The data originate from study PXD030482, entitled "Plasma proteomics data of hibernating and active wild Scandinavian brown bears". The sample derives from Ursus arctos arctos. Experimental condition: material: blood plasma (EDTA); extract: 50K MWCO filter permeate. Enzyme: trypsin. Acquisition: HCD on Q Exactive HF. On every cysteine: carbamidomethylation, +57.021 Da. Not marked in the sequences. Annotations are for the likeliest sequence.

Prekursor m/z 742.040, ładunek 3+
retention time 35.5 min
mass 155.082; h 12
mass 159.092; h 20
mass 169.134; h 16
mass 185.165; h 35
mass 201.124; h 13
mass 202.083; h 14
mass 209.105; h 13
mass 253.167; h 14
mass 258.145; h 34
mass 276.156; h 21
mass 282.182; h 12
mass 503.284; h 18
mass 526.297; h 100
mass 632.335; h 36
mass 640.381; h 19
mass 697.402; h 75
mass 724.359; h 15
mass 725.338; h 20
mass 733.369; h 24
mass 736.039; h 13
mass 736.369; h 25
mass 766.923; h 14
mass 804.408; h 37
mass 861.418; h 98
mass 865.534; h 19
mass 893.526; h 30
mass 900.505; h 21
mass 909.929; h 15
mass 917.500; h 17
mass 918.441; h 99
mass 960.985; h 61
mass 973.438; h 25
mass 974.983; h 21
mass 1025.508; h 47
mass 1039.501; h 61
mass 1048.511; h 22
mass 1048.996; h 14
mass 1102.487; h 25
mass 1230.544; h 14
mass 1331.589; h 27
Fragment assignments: y2+ +EK 276.16; y4+ +NL 503.28; y8+ 1102.49; y9+ +Q 1230.54; y10+ +T 1331.59; b5+ 640.38; b6+ +G 697.40; b8+ +PV 893.53; b14++ 861.42; b15++ +N 918.44; b16++ +L 974.98; b17++ +E 1039.50; y2-H2O+ 258.15; b2-NH3+ 253.17; b15-NH3++ 909.93; a8+ 865.53; precursor-H2O+++ 736.04; precursor-NH3+++ 736.37; GP internal 155.08; VT internal 201.12; imm. W 159.09
Matches:
- LREQIGPVTQEFWDNLEK, carrying a sodium ion in place of a proton (+21.982 Da) at an undetermined site (prob. 90%)